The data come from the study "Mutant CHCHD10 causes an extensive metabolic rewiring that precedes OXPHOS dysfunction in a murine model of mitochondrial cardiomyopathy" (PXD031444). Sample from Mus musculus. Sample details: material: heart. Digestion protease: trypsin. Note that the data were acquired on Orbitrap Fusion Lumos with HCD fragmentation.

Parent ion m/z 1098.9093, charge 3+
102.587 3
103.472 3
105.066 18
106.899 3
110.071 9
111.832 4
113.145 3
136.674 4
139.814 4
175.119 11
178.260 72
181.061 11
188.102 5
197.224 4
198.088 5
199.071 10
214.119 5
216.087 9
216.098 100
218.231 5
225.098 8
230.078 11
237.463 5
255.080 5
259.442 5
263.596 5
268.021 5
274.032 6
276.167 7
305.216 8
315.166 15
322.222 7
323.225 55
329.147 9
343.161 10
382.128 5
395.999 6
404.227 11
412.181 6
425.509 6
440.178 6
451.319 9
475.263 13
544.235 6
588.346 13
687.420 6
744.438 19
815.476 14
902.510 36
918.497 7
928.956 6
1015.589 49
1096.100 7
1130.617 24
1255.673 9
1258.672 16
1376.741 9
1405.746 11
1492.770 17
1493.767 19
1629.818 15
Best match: [+304.2071]-SQVNDLQATFSGIHSFQDLSAGVLAQTR
Match confidence: firm
Could also be: nothing close
Modified residues: a TMTpro tag on the N-terminus
Theoretical neutral mass: 3293.6965 Da
Precursor mass error: +2.9 ppm
Bond coverage: 15 of 27
Source protein: Perilipin-3 (Plin3, Q9DBG5)
Residues: 368-395
Measured neutral mass: 3293.706 Da
Peak identities:
102.587 3 ?
103.472 3 ?
105.066 18 ?
106.899 3 ?
110.071 9 imm H
111.832 4 ?
113.145 3 ?
136.674 4 ?
139.814 4 ?
175.119 11 y1
178.260 72 ?
181.061 11 ?
188.102 5 ?
197.224 4 ?
198.088 5 int(SAG-H2O)
199.071 10 ?
214.119 5 ?
216.087 9 ?
216.098 100 int(SAG)
218.231 5 ?
225.098 8 ?
230.078 11 ?
237.463 5 ?
255.080 5 ?
259.442 5 ?
263.596 5 ?
268.021 5 ?
274.032 6 ?
276.167 7 y2
305.216 8 tag ion
315.166 15 int(SAGV)
322.222 7 ?
323.225 55 ?
329.147 9 int(VND)
343.161 10 int(NDL)
382.128 5 ?
395.999 6 ?
404.227 11 y3
412.181 6 ?
425.509 6 ?
440.178 6 ?
451.319 9 ?
475.263 13 y4
544.235 6 ?
588.346 13 y5
687.420 6 y6
744.438 19 y7
815.476 14 y8
902.510 36 y9
918.497 7 ?
928.956 6 ?
1015.589 49 y10
1096.100 7 ?
1130.617 24 y11
1255.673 9 ?
1258.672 16 y12
1376.741 9 ?
1405.746 11 y13
1492.770 17 y14
1493.767 19 y14+i
1629.818 15 y15